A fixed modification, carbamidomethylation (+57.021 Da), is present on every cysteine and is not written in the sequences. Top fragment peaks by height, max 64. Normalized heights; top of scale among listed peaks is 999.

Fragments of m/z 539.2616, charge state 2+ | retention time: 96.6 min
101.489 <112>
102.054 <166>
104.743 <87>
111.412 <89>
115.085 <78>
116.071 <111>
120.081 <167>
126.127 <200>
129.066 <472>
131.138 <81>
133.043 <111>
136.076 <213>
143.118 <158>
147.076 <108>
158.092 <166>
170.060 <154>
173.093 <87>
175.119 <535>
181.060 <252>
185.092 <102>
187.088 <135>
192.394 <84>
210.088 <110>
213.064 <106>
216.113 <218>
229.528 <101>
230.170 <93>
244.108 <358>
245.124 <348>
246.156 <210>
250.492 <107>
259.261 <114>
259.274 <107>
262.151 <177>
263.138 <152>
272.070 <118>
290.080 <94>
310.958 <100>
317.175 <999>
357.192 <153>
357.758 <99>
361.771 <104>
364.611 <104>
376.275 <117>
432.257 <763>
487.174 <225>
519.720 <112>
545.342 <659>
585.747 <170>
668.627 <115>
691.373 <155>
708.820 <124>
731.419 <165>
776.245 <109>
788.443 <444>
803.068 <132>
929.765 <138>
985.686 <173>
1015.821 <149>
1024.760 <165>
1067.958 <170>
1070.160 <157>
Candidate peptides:
1. ECGWLGISR, 0.99
Formula: C46H72N14O14S
Monoisotopic mass: 1076.5073 Da
Precursor error: +1.2 ppm
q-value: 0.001
Source protein: P-type domain-containing protein (MGAL_10B029140, A0A8B6FWR7)
Residues: 75-83
Order taken from the database: E1-C2, G6-I7
Peak annotations: 102.054 a_1, 133.043 immonium C(cam), 158.092 y_1-NH3, 175.119 y_1, 245.124 y_2-NH3, 262.151 y_2, 272.070 b_2-H2O, 290.080 b_2, 357.192 internal-GWL, 432.257 y_4, 545.342 y_5, 731.419 y_6, 788.443 y_7

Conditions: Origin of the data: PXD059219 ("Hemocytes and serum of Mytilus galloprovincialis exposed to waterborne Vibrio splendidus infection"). The sample under study is from Mytilus galloprovincialis. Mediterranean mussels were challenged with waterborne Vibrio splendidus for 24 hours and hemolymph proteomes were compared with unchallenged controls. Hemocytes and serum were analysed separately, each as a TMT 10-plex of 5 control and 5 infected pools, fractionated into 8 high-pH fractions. Sample conditions: run type: fraction series; material: hemocytes; tmt mix: 5 control and 5 Vibrio splendidus infected pools; fraction: high pH fraction 2. The protein sample was treated with trypsin for digestion. The mass spectrometer used for acquisition was LTQ Orbitrap Elite.